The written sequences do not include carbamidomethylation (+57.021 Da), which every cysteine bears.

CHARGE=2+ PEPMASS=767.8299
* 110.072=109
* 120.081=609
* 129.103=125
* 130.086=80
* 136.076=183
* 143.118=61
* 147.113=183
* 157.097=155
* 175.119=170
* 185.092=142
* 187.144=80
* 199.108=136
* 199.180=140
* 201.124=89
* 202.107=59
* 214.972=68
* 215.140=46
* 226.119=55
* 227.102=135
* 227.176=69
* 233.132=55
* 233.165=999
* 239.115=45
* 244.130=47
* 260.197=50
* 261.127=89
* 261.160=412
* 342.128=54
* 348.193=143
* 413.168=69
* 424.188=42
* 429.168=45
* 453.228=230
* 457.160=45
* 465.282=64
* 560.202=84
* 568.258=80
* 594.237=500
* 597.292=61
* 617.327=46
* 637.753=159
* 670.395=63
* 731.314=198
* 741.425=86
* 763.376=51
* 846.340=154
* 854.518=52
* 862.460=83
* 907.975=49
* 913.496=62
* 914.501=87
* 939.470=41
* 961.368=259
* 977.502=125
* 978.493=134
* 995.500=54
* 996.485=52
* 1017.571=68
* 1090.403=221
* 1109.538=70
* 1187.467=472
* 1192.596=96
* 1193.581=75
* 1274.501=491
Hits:
- FISPEDDYDFMR, 99%
Modified residues: none; Monoisotopic mass: 1533.6446 Da; Precursor error: +0.4 ppm; Explained intensity: 67%; Backbone bonds with an ion: 9 of 11; Source protein: Peroxisomal membrane protein-related (Esi_0165_0039, D8LGB2); Protein positions: 38-49; Organism: Ectocarpus siliculosus; Precursor neutral mass: 1533.645 Da; Stretches of unproven order: F1-I2, F10-M11
Interpreted peaks:
mz,ion
175.119,y1
453.228,y3
568.258,y4
731.314,y5
846.340,y6
961.368,y7
1090.403,y8
1187.467,y9
594.237,y9(2+)
1274.501,y10
637.753,y10(2+)
261.160,b2
348.193,b3
233.165,a2
157.097,int SP-CO
185.092,int SP
199.108,int PE-CO
201.124,int IS
227.102,int PE
342.128,int PED
457.160,int PEDD
120.081,imm F
136.076,imm Y

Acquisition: Organism: Ectocarpus siliculosus. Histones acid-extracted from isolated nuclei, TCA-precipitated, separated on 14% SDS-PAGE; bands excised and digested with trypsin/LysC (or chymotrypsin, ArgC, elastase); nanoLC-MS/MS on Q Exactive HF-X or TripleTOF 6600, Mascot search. Recorded for this sample: strain: Ec32; material: histones from isolated nuclei; extract: acid-extracted histones, SDS-PAGE gel band, protease digest. Proteins were proteolysed with trypsin. The fragmentation method was HCD, and the measurements were made on Q Exactive HF-X.